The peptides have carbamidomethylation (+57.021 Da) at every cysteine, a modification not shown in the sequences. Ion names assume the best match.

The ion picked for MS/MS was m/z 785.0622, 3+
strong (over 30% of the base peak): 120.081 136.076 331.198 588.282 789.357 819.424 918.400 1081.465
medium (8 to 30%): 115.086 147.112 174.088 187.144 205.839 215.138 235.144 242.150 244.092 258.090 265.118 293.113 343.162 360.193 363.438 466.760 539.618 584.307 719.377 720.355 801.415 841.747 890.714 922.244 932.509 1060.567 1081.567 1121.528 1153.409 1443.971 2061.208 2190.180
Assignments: 136.076 = immonium Y | 147.112 = y1 | 187.144 = a2 | 215.138 = b2 | 242.150 = int. LQ | 244.092 = int. DQ | 258.090 = int. PC | 265.118 = int. TY | 293.113 = int. YE | 331.198 = y3 | 343.162 = int. VDQ | 360.193 = b3-H2O | 588.282 = y5 | 720.355 = b6 | 789.357 = y8 | 801.415 = b7-H2O | 819.424 = b7 | 918.400 = y9 | 932.509 = b8 | 1060.567 = b9 | 1081.465 = y10
Top hit: LTYVDQVLQLVYEGGSPCPSK
Posterior probability: 99%
Modified residues: only the fixed ones
Calculated mass: 2352.1671 Da
Error: -1.0 ppm
Matched intensity: 72%
Measured neutral mass: 2352.165 Da
Order taken from the database: L1-T2, Y3-Q6, L10-V11, G14-S16, P17-C18, P19-S20

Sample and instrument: Digestion was done with trypsin. The data come from Q Exactive.